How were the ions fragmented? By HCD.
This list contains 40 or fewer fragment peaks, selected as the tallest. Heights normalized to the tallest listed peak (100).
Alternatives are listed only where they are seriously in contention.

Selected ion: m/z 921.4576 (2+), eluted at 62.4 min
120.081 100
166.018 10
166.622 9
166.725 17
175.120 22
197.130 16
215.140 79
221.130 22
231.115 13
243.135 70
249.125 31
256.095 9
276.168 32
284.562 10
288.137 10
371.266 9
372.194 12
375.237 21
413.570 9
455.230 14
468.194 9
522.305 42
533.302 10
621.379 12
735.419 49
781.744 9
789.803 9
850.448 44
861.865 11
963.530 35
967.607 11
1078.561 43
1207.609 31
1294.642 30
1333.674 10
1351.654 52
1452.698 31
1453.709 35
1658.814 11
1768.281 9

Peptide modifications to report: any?
Nope.

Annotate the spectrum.
y1 +R	175.12
y2 +T	276.17
y3 +V	375.24
y4 +F	522.31
y5 +V	621.38
y6 +N	735.42
y7 +D	850.45
y8 +L	963.53
y9 +D	1078.56
y10 +E	1207.61
y11 +S	1294.64
y12 +G	1351.65
y13 +T	1452.70
b2 +EL	243.14
b3-18	372.19
a2	215.14
internal FT-28	221.13
internal FT-18	231.12
internal FT	249.13
immonium F	120.08
y13 isotope	1453.71

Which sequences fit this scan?
  ELFTGSEDLDNVFVTR [confident, 99%]

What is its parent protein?
Glycogen debranching enzyme (AGL, P35573), residues 555 to 570.

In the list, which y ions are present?
y1, y2, y3, y4, y5, y6, y7, y8, y9, y10, y11, y12 and y13.